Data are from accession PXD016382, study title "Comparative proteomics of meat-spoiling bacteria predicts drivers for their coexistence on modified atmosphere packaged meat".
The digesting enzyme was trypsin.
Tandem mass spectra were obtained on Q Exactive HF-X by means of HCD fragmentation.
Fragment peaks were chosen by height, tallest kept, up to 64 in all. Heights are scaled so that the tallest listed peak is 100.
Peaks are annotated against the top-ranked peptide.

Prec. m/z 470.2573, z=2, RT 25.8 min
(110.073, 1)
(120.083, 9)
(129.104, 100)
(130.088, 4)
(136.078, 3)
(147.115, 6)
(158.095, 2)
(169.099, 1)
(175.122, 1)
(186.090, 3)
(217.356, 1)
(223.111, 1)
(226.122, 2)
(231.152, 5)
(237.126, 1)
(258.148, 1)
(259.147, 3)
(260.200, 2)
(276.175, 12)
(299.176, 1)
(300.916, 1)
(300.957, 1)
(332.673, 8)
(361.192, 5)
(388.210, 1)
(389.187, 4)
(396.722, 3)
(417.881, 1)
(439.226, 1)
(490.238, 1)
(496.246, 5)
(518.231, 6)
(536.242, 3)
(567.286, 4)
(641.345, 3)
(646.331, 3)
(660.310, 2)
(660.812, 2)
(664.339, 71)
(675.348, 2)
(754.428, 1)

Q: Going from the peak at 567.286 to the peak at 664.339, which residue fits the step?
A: The difference is 97.053, which corresponds to proline (P), residue mass 97.053.

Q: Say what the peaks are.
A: 147.115 [y1 +K], 439.226 [y3 +YE], 496.246 [y4 +G], 567.286 [y5 +A], 664.339 [y6 +P], 332.673 [y6(2+)], 396.722 [y7(2+) +K], 276.175 [b2 +FK], 129.104 [y1-H2O], 130.088 [y1-NH3], 258.148 [y2-H2O], 388.210 [y7-NH3(2+)], 259.147 [b2-NH3], 169.099 [internal PA], 226.122 [internal PAG], 389.187 [internal PAGY], 518.231 [internal PAGYE], 120.083 [Imm-F], 136.078 [Imm-Y]

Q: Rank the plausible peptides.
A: {"FKPAGYEK": "very strong, 99%"}

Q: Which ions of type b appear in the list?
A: b2.

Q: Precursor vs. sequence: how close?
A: Error in ppm: +14.8 (calculated m/z 470.2504).

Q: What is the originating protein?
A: 23S rRNA (Uracil(1939)-C(5))-methyltransferase RlmD (rlmD, A0AAW9K162, Carnobacterium maltaromaticum), residues 111 to 118.

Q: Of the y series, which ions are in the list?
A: y1, y3, y4, y5, y6 and y7.